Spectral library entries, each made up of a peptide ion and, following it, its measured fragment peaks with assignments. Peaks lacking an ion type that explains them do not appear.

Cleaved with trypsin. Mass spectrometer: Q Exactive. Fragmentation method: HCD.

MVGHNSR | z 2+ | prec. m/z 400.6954
[72.0816,101] = Imm-V
[104.0533,477] = Imm-M
[110.0717,46] = Imm-H
[112.0873,13] = Imm-R-NH3
[167.0930,44] = internal GH-CO
[175.1192,144] = y1+
[195.0874,89] = internal GH
[203.1212,1000] = a2+
[231.1159,133] = b2+
[257.1299,217] = y4++
[262.1506,37] = y2+
[276.6350,12] = y5-H2O++
[285.6407,429] = y5++
[288.1361,13] = b3+
[326.1702,13] = y6-H2O++
[335.1749,226] = y6++
[359.1689,23] = y3-NH3+
[376.1942,142] = y3+
[391.6897,18] = p-H2O++
[392.1805,19] = p-NH3++
[513.2507,83] = y4+
[553.2489,50] = y5-NH3+
[570.2741,859] = y5+
[669.3438,144] = y6+
Confidence in the match: confident

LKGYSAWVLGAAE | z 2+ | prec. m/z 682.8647
[102.0555,170] = Imm-E
[130.0503,134] = y1-H2O+
[136.0757,196] = Imm-Y
[148.0604,729] = y1+
[159.0915,353] = Imm-W
[200.1028,233] = internal GAA
[201.0873,107] = y2-H2O+
[219.0974,1000] = y2+
[242.1497,159] = internal LGA
[242.1858,68] = b2+
[313.1865,123] = internal LGAA
[347.1569,140] = y4+
[460.2408,198] = y5+
[538.3016,100] = b10++
[559.3091,70] = y6+
[620.3434,106] = b6+
[806.4200,227] = b7+
[877.4947,71] = a8+
[905.4858,333] = b8+
[1018.5710,169] = b9+
[1075.5916,166] = b10+
[1146.6263,241] = b11+
[1217.6711,71] = b12+
Confidence in the match: confident